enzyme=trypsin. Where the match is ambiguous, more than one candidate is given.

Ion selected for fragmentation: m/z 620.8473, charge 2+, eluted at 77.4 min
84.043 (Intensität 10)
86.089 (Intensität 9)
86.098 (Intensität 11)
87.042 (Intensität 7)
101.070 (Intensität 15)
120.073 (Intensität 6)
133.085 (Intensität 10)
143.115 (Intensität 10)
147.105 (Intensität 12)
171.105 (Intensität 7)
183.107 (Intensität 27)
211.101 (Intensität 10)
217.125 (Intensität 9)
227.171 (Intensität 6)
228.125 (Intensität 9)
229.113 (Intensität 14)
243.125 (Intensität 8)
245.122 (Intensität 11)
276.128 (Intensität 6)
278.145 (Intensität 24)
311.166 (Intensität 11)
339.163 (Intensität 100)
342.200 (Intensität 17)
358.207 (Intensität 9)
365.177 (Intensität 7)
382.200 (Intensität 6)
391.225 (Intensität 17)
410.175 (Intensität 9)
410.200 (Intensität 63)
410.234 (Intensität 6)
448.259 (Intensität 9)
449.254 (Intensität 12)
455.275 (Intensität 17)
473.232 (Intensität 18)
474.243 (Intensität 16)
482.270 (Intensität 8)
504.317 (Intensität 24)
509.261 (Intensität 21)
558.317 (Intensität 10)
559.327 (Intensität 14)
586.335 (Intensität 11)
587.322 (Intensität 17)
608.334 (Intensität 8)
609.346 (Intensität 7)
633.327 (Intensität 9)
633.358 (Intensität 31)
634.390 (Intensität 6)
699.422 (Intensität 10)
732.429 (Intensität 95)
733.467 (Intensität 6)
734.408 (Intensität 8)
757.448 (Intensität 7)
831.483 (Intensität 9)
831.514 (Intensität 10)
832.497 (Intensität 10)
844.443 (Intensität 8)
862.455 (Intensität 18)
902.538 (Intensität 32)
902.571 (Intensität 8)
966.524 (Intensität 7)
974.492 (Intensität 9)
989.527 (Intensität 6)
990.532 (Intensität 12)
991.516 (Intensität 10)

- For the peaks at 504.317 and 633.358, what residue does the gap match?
  Peak-to-peak difference 129.041; matches glutamate (E), residue mass 129.043.

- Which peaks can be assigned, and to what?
  504.317: y4; 633.358: y5 +E; 732.429: y6 +V; 902.538: y8 +AV; 339.163: b3 +(-17.03)-QVQ; 410.200: b4 +A; 509.261: b5 +V; 608.334: b6 +V; 358.207: y6-NH3++; 84.043: a1; 311.166: a3; 342.200: internal VEI; 101.070: imm(Q)

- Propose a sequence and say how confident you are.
  (-17.03)-QVQAVVEILMK (secure)